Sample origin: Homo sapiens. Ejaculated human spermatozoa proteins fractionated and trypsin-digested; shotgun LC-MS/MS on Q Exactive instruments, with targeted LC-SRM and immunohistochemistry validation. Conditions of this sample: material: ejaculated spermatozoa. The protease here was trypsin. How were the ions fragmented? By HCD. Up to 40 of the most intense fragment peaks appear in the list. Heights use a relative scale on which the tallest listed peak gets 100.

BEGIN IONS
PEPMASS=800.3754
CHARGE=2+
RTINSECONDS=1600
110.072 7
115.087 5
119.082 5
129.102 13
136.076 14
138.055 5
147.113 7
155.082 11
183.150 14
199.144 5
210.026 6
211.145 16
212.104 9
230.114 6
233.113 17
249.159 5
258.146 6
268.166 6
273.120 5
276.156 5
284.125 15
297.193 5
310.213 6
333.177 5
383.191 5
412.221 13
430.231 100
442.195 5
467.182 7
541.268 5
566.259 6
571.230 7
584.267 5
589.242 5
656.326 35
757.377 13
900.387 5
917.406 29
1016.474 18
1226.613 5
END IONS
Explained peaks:
430.23 → y4
656.33 → y6
917.41 → y8
1016.47 → y9
211.15 → PL internal
284.13 → EPG internal
183.15 → PL-CO internal
757.38 → y7
129.10 → y1-H2O
412.22 → y4-H2O
155.08 → GP internal
212.10 → GGP internal
147.11 → y1
566.26 → b7-H2O
258.15 → y2-H2O
268.17 → GPL internal
310.21 → PLV internal
333.18 → y3
1226.61 → y11
900.39 → y8-NH3
541.27 → y5-H2O
276.16 → y2
584.27 → b7
Proposed peptide: GDSGGPLVC(+57.02)TPEPGEK - 0.90
Mods: carbamidomethylation on C9
Calculated monoisotopic mass: 1598.7246 Da
Error: +7.3 ppm
Share of listed intensity explained: 75%
Bonds covered: 9 of 15
Measured neutral mass: 1598.736 Da
Order not shown by the fragments: G1-G5, P6-L7, P11-E12